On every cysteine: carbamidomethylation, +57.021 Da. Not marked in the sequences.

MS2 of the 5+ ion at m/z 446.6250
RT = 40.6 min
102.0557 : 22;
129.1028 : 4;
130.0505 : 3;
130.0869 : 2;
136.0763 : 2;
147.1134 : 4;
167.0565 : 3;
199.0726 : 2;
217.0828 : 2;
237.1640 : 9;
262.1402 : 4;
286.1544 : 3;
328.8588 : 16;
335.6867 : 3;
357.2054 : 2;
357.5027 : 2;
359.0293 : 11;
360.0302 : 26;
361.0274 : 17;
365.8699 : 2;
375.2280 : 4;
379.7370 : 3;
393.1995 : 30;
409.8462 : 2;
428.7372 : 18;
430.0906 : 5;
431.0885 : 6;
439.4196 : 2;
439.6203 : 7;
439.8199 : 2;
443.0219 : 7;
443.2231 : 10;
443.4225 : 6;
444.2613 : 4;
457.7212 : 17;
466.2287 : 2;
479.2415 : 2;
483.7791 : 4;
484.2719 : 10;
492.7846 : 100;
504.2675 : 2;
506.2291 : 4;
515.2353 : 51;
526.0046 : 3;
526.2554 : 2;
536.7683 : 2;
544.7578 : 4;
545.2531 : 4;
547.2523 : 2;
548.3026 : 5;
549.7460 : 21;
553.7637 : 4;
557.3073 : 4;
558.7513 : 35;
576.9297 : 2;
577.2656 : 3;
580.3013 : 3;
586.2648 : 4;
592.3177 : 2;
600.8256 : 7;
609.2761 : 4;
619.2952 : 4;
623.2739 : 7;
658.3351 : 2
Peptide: REREVDEDSEPEREVRAK
Estimated probability: 0.99
Modified residues: none
Calculated mass: 2228.0782 Da
Bonds covered: 11 of 17
Measured neutral mass: 2228.089 Da
Peaks accounted for: y1 147.11 | y4^2 237.16 | y6^2 379.74 | y7^2 444.26 | y8^2 492.78 | y8^3 328.86 | y9^2 557.31 | y10^2 600.83 | y11^2 658.34 | b2 286.15 | b5^2 335.69 | b6^2 393.20 | b7^2 457.72 | b8^2 515.24 | b9^2 558.75 | b10^2 623.27 | b14^3 586.26 | y1-H2O 129.10 | y1-NH3 130.09 | y8-H2O^2 483.78 | y8-NH3^2 484.27 | y9-H2O^2 548.30 | b8-H2O^2 506.23 | b9-H2O^2 549.75 | p-H2O^5 443.02 | p-NH3^5 443.22 | internal SE-H2O 199.07 | internal SE 217.08 | imm. E 102.06 | p-NH3^5 13C 443.42

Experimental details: The sample was taken from Homo sapiens. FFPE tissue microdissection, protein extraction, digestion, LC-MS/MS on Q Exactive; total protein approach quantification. Conditions of this sample: material: colorectal tissue, microdissected cells (FFPE); clinical group: adenoma. Digest: trypsin. Frag. method: HCD.